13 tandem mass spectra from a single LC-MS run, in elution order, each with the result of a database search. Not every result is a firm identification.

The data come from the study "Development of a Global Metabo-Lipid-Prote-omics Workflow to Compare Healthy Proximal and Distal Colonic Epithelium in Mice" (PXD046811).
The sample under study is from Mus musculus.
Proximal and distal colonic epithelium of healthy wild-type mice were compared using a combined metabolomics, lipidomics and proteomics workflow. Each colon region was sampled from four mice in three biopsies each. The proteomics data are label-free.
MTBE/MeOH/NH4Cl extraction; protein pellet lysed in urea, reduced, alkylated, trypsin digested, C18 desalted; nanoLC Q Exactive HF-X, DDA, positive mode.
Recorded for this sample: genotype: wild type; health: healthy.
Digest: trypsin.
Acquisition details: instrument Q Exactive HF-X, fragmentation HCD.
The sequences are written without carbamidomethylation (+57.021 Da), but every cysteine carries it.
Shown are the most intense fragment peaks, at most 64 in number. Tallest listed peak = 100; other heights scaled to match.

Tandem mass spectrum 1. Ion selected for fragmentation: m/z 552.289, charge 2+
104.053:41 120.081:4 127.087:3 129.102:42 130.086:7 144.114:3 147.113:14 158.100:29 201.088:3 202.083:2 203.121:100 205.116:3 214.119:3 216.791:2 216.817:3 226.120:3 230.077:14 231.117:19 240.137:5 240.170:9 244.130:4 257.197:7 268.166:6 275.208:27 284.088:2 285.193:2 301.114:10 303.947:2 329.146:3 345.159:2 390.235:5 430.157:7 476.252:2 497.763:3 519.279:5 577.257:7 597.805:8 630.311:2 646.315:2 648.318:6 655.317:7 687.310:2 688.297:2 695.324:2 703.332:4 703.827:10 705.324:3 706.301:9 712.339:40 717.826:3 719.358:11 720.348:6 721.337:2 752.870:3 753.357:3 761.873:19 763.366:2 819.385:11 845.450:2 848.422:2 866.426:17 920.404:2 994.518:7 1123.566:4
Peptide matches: no confident match

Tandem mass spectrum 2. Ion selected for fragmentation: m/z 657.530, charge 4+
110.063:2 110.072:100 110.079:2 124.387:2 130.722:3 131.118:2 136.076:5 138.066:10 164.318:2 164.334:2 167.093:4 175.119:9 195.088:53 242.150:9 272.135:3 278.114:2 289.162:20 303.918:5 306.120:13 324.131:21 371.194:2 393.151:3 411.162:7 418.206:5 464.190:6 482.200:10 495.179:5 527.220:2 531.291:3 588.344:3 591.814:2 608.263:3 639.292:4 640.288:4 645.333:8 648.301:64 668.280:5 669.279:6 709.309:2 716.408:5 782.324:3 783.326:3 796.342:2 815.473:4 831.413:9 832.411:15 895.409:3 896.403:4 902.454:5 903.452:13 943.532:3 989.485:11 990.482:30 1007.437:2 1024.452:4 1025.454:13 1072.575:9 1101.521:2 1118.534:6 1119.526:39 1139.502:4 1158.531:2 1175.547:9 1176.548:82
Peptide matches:
- YNNYKEDPYSKGDPCSTICCR | strong
Calculated monoisotopic mass: 2626.0887 Da; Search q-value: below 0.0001
Interpreted peaks:
110.063 2 unassigned
110.072 100 unassigned
110.079 2 unassigned
124.387 2 unassigned
130.722 3 unassigned
131.118 2 unassigned
136.076 5 Y immonium
138.066 10 unassigned
164.318 2 unassigned
164.334 2 unassigned
167.093 4 unassigned
175.119 9 y1
195.088 53 unassigned
242.150 9 unassigned
272.135 3 unassigned
278.114 2 b2
289.162 20 unassigned
303.918 5 unassigned
306.120 13 unassigned
324.131 21 unassigned
371.194 2 unassigned
393.151 3 unassigned
411.162 7 unassigned
418.206 5 unassigned
464.190 6 b7++
482.200 10 unassigned
495.179 5 y3
527.220 2 y8++
531.291 3 unassigned
588.344 3 unassigned
591.814 2 unassigned
608.263 3 y4
639.292 4 unassigned
640.288 4 unassigned
645.333 8 unassigned
648.301 64 unassigned
668.280 5 y11-H2O++
669.279 6 unassigned
709.309 2 y5
716.408 5 unassigned
782.324 3 unassigned
783.326 3 unassigned
796.342 2 y6
815.473 4 unassigned
831.413 9 unassigned
832.411 15 unassigned
895.409 3 unassigned
896.403 4 unassigned
902.454 5 unassigned
903.452 13 unassigned
943.532 3 unassigned
989.485 11 unassigned
990.482 30 unassigned
1007.437 2 unassigned
1024.452 4 b8
1025.454 13 unassigned
1072.575 9 unassigned
1101.521 2 unassigned
1118.534 6 unassigned
1119.526 39 unassigned
1139.502 4 unassigned
1158.531 2 unassigned
1175.547 9 unassigned
1176.548 82 unassigned
Probably mixed in: HGESAWNLENR, charge 2, m/z 656.81; its peaks: b2 195.088, y2 289.162, b3 324.131, b4 411.162, y3 418.206, b5 482.200, y4 531.291, y5 645.333, b7 782.324, y6 831.413, b8 895.409, y10 1175.547

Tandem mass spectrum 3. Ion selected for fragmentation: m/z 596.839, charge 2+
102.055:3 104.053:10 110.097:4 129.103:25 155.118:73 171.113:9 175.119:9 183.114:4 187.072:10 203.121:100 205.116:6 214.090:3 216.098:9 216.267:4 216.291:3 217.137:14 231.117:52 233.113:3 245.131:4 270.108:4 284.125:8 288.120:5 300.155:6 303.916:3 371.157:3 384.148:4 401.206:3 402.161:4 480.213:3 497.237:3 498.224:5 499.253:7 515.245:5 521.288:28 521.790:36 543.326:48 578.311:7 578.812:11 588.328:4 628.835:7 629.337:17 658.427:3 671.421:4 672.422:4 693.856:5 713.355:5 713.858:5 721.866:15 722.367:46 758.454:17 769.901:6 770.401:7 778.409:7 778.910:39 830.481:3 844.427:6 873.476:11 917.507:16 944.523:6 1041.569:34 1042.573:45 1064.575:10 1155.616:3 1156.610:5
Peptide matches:
- KFSGDVVLTAR | strong
Calculated monoisotopic mass: 1191.6612 Da; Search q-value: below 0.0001
Interpreted peaks:
102.055 3 unassigned
104.053 10 unassigned
110.097 4 unassigned
129.103 25 unassigned
155.118 73 unassigned
171.113 9 unassigned
175.119 9 y1
183.114 4 unassigned
187.072 10 unassigned
203.121 100 unassigned
205.116 6 unassigned
214.090 3 unassigned
216.098 9 unassigned
216.267 4 unassigned
216.291 3 unassigned
217.137 14 unassigned
231.117 52 unassigned
233.113 3 unassigned
245.131 4 unassigned
270.108 4 unassigned
284.125 8 unassigned
288.120 5 unassigned
300.155 6 unassigned
303.916 3 unassigned
371.157 3 unassigned
384.148 4 unassigned
401.206 3 unassigned
402.161 4 unassigned
480.213 3 unassigned
497.237 3 unassigned
498.224 5 unassigned
499.253 7 unassigned
515.245 5 unassigned
521.288 28 unassigned
521.790 36 unassigned
543.326 48 unassigned
578.311 7 unassigned
578.812 11 unassigned
588.328 4 prec-NH3++
628.835 7 unassigned
629.337 17 unassigned
658.427 3 y6
671.421 4 unassigned
672.422 4 unassigned
693.856 5 unassigned
713.355 5 unassigned
713.858 5 unassigned
721.866 15 unassigned
722.367 46 unassigned
758.454 17 unassigned
769.901 6 unassigned
770.401 7 unassigned
778.409 7 unassigned
778.910 39 unassigned
830.481 3 y8
844.427 6 unassigned
873.476 11 unassigned
917.507 16 y9
944.523 6 unassigned
1041.569 34 unassigned
1042.573 45 unassigned
1064.575 10 y10
1155.616 3 unassigned
1156.610 5 unassigned
Probably mixed in: VMLGETNPADSKPGTIR, charge 3, m/z 595.98; its peaks: b2 231.117, y5 543.326, y6 671.421, y7 758.454, y8 873.476, y9 944.523, y10 1041.569, y11 1155.616

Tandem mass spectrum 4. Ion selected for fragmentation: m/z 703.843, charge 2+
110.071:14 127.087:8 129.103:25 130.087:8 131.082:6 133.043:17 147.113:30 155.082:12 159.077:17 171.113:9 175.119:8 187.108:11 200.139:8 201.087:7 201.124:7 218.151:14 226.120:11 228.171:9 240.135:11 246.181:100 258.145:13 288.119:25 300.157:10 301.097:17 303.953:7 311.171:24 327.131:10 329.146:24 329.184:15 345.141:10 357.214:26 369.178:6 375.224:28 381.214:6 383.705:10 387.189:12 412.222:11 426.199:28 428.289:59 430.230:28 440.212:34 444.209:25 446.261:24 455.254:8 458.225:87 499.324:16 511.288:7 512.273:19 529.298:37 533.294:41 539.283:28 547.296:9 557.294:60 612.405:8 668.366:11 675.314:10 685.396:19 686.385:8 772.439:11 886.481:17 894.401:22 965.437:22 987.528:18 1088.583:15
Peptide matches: unknown

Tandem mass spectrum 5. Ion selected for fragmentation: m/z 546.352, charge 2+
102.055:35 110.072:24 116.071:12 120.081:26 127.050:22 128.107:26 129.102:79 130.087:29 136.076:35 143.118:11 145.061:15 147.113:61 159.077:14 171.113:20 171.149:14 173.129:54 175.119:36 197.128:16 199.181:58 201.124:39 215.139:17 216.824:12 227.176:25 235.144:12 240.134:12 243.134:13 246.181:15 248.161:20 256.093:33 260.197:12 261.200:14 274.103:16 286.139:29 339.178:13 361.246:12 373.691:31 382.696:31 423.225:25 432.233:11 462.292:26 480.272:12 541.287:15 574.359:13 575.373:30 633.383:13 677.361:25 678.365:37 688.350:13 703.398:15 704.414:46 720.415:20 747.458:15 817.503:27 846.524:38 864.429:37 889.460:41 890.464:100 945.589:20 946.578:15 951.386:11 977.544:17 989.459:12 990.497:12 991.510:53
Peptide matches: no peptide assigned

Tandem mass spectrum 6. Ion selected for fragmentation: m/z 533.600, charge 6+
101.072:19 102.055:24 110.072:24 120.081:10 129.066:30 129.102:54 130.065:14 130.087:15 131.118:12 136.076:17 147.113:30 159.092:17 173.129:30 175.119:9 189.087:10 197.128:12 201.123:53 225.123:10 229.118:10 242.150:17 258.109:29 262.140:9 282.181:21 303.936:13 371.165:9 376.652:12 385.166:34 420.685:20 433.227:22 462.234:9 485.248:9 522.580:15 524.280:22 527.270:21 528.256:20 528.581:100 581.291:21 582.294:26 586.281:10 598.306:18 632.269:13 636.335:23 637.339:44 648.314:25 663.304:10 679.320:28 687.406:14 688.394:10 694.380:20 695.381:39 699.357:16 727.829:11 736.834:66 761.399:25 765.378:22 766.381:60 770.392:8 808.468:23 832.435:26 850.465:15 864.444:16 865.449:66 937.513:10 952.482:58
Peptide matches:
- IQQLEEAHQAETEALRHELAEATASQHR | weak
Interpreted peaks:
101.072 19 Q immonium
102.055 24 E immonium
110.072 24 H immonium
120.081 10 unassigned
129.066 30 unassigned
129.102 54 unassigned
130.065 14 unassigned
130.087 15 unassigned
131.118 12 unassigned
136.076 17 unassigned
147.113 30 unassigned
159.092 17 unassigned
173.129 30 unassigned
175.119 9 y1
189.087 10 unassigned
197.128 12 unassigned
201.123 53 unassigned
225.123 10 b2-NH3
229.118 10 unassigned
242.150 17 b2
258.109 29 unassigned
262.140 9 unassigned
282.181 21 unassigned
303.936 13 unassigned
371.165 9 unassigned
376.652 12 unassigned
385.166 34 unassigned
420.685 20 unassigned
433.227 22 unassigned
462.234 9 unassigned
485.248 9 unassigned
522.580 15 unassigned
524.280 22 unassigned
527.270 21 y4
528.256 20 unassigned
528.581 100 unassigned
581.291 21 unassigned
582.294 26 unassigned
586.281 10 unassigned
598.306 18 y5
632.269 13 unassigned
636.335 23 unassigned
637.339 44 unassigned
648.314 25 unassigned
663.304 10 unassigned
679.320 28 unassigned
687.406 14 unassigned
688.394 10 unassigned
694.380 20 unassigned
695.381 39 unassigned
699.357 16 y6
727.829 11 unassigned
736.834 66 unassigned
761.399 25 unassigned
765.378 22 unassigned
766.381 60 unassigned
770.392 8 y7
808.468 23 unassigned
832.435 26 unassigned
850.465 15 unassigned
864.444 16 unassigned
865.449 66 unassigned
937.513 10 unassigned
952.482 58 unassigned
Probably mixed in: KDWSDHALWWEK, charge 3, m/z 534.26; its peaks: y1 147.113, y3 462.234, b5 632.269, y4 648.314, y5 761.399, y6 832.435

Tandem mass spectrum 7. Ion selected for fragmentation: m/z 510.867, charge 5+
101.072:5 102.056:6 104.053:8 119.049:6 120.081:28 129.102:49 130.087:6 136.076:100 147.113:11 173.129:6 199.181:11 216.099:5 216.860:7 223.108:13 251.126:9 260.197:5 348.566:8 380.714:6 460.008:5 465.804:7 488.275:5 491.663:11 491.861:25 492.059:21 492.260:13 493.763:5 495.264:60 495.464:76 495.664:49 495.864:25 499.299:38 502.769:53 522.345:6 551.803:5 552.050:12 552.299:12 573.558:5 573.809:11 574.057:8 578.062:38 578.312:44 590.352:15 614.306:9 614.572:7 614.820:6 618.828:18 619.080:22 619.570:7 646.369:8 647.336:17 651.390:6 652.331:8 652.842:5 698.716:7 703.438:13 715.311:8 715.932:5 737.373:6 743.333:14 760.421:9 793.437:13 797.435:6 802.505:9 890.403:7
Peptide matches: none found

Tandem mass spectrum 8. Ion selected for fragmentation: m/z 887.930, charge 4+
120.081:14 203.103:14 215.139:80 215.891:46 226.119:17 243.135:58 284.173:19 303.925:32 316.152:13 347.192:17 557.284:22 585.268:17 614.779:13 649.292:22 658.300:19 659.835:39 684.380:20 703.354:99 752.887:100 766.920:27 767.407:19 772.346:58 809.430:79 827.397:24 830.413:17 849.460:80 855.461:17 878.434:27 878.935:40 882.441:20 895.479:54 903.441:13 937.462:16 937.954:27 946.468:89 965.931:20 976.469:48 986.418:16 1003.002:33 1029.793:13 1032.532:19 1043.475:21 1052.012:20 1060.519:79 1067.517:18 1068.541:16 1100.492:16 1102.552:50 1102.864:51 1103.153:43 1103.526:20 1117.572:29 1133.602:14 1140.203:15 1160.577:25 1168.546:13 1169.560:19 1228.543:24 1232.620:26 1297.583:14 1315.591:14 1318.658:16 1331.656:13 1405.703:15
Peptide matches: not identified
A peptide near this m/z would explain some peaks: IESSSSHVSEGQSLDLNCLVSGQTHPQISWHK, charge 4, m/z 887.68; its peaks: b2 243.135, y2 284.173, y4 557.284, y7 895.479, y8 1032.532, b11 1100.492, b12 1228.543, y11 1318.658, y12 1405.703

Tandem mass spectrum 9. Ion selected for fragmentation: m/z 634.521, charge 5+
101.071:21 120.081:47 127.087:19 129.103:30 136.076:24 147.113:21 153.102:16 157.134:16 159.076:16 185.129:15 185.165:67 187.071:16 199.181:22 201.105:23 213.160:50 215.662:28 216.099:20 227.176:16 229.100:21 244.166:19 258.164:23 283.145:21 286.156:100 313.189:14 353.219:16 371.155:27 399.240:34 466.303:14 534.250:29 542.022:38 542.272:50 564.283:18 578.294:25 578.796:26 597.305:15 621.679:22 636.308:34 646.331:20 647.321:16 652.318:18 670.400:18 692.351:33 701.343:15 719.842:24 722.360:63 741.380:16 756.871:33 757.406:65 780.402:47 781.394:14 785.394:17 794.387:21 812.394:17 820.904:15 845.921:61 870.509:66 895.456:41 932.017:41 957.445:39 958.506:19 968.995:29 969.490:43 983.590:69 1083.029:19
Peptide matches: unknown

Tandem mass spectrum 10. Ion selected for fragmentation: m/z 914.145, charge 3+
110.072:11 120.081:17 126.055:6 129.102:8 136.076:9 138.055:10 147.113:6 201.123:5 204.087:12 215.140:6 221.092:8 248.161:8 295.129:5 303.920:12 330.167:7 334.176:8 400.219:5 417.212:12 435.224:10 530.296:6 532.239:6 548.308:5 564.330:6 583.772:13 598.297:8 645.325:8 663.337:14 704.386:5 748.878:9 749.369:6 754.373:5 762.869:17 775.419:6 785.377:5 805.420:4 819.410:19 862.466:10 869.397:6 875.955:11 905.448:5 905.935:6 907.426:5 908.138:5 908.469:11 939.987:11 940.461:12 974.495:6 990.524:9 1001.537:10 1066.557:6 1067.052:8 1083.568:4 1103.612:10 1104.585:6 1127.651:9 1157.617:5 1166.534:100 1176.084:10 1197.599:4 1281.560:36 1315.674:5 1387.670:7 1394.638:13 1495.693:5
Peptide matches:
- STLDVADRTELADHLIQSAGAASAVTK | strong
Calculated monoisotopic mass: 2739.4039 Da; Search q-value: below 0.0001
Interpreted peaks:
110.072 11 H immonium
120.081 17 unassigned
126.055 6 unassigned
129.102 8 y1-H2O
136.076 9 unassigned
138.055 10 unassigned
147.113 6 y1
201.123 5 y4-NH3++
204.087 12 unassigned
215.140 6 unassigned
221.092 8 unassigned
248.161 8 y2
295.129 5 unassigned
303.920 12 unassigned
330.167 7 internal-TLD
334.176 8 unassigned
400.219 5 internal-IQSA
417.212 12 unassigned
435.224 10 unassigned
530.296 6 unassigned
532.239 6 unassigned
548.308 5 unassigned
564.330 6 unassigned
583.772 13 unassigned
598.297 8 unassigned
645.325 8 unassigned
663.337 14 unassigned
704.386 5 y8
748.878 9 unassigned
749.369 6 unassigned
754.373 5 unassigned
762.869 17 b14++
775.419 6 unassigned
785.377 5 unassigned
805.420 4 unassigned
819.410 19 b15++
862.466 10 y10
869.397 6 unassigned
875.955 11 b16++
905.448 5 unassigned
905.935 6 unassigned
907.426 5 unassigned
908.138 5 prec-H2O+++
908.469 11 prec-NH3+++
939.987 11 b17++
940.461 12 unassigned
974.495 6 b18-H2O++
990.524 9 y11
1001.537 10 unassigned
1066.557 6 unassigned
1067.052 8 unassigned
1083.568 4 unassigned
1103.612 10 y12
1104.585 6 unassigned
1127.651 9 unassigned
1157.617 5 unassigned
1166.534 100 unassigned
1176.084 10 unassigned
1197.599 4 b24++
1281.560 36 unassigned
1315.674 5 unassigned
1387.670 7 b13
1394.638 13 unassigned
1495.693 5 unassigned
Probably mixed in: YGLTLDPEADSEYLSR, charge 2, m/z 914.94; its peaks: b2 221.092, b3 334.176, b4 435.224, b5 548.308, b6 663.337, y6 754.373, y7 869.397, y10 1166.534, y11 1281.560, y12 1394.638, y13 1495.693

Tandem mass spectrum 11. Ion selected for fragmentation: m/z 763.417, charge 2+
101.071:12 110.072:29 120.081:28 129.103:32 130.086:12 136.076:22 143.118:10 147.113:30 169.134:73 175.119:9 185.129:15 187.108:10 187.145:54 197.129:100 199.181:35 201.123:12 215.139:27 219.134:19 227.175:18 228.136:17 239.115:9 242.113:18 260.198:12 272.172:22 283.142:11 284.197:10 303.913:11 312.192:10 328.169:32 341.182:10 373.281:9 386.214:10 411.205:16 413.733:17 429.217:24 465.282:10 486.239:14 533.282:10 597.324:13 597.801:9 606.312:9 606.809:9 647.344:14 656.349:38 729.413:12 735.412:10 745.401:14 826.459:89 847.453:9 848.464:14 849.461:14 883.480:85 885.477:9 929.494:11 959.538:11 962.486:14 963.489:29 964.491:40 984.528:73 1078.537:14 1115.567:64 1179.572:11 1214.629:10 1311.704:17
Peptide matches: unknown

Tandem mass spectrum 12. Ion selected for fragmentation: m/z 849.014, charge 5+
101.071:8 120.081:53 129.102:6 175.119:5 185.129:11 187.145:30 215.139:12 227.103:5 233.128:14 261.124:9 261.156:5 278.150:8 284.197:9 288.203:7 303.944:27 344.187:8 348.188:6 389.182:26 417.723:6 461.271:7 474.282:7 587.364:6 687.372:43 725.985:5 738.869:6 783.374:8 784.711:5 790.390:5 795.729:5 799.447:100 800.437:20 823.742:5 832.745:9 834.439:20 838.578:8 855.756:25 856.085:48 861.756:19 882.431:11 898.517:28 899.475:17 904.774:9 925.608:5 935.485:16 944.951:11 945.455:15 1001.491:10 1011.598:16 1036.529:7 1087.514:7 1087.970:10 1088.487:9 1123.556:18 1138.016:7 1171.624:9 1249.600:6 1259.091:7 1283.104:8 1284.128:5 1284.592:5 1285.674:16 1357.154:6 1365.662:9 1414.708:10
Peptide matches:
- TLDAMAFNKFNVLHWHIVDDQSFPYQSTTFPELSNK | strong
Calculated monoisotopic mass: 4240.0364 Da; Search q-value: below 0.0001
Interpreted peaks:
101.071 8 Q immonium
120.081 53 F immonium
129.102 6 y1-H2O
175.119 5 unassigned
185.129 11 unassigned
187.145 30 a2
215.139 12 b2
227.103 5 unassigned
233.128 14 unassigned
261.124 9 unassigned
261.156 5 y2
278.150 8 unassigned
284.197 9 unassigned
288.203 7 unassigned
303.944 27 unassigned
344.187 8 y6++
348.188 6 y3
389.182 26 internal-PYQ
417.723 6 y7++
461.271 7 y4
474.282 7 unassigned
587.364 6 unassigned
687.372 43 y6
725.985 5 unassigned
738.869 6 unassigned
783.374 8 unassigned
784.711 5 unassigned
790.390 5 unassigned
795.729 5 unassigned
799.447 100 unassigned
800.437 20 unassigned
823.742 5 unassigned
832.745 9 b21+++
834.439 20 y7
838.578 8 unassigned
855.756 25 unassigned
856.085 48 unassigned
861.756 19 b22+++
882.431 11 unassigned
898.517 28 unassigned
899.475 17 unassigned
904.774 9 unassigned
925.608 5 unassigned
935.485 16 y8
944.951 11 unassigned
945.455 15 unassigned
1001.491 10 unassigned
1011.598 16 unassigned
1036.529 7 y9
1087.514 7 unassigned
1087.970 10 unassigned
1088.487 9 unassigned
1123.556 18 y10
1138.016 7 unassigned
1171.624 9 unassigned
1249.600 6 unassigned
1259.091 7 unassigned
1283.104 8 b22-H2O++
1284.128 5 unassigned
1284.592 5 unassigned
1285.674 16 unassigned
1357.154 6 b23-NH3++
1365.662 9 b23++
1414.708 10 unassigned

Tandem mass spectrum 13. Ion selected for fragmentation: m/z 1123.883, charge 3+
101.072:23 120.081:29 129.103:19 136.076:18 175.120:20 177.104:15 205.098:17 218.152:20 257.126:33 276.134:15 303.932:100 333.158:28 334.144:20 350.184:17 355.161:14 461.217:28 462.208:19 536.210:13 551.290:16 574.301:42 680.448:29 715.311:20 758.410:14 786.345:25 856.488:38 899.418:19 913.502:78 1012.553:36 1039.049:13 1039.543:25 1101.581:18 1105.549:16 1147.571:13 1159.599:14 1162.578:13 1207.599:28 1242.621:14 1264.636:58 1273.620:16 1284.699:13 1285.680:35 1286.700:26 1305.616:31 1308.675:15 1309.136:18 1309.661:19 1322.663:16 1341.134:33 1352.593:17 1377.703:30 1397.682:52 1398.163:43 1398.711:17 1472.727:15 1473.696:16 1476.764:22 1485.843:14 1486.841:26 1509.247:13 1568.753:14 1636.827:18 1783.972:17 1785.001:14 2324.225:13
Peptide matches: no reliable match